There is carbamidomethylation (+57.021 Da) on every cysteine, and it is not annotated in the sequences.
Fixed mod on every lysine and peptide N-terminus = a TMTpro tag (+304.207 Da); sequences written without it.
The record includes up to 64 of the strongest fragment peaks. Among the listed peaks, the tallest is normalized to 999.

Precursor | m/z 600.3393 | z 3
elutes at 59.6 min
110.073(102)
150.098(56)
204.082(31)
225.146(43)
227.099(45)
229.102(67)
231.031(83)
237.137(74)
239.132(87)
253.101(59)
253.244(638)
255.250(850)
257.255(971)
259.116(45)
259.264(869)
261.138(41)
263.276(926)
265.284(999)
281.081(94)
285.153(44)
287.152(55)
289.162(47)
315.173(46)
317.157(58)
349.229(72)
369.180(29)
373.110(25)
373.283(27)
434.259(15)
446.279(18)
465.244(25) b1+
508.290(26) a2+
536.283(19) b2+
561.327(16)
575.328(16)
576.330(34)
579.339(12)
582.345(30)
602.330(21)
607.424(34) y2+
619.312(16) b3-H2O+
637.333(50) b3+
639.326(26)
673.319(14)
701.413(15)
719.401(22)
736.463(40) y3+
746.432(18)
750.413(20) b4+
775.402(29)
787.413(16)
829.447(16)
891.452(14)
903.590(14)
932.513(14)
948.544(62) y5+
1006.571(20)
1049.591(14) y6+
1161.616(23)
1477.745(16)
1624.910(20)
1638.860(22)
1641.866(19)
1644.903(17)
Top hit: CATITPDEKR
Confidence: 90%
Molecular formula: C64[13C]14H133N17[15N]4O24S | Calculated mass: 1797.9904 Da | Error: +3.1 ppm | Share of listed intensity explained: 4% | Backbone bonds with an ion: 7 of 9 | Neutral mass: 1797.996 Da | Order not fixed by the main ion series: P6-D7, K9-R10

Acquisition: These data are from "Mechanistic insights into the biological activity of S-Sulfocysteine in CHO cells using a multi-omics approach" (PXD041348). The analysed material came from Cricetulus griseus. The sample: run type: fraction series; strain: CHO-K1 GS; material: cells; extract: tryptic peptides, high pH reversed-phase fraction; fraction: fraction 2. Digestion protease: trypsin. Instrument of acquisition: timsTOF Pro.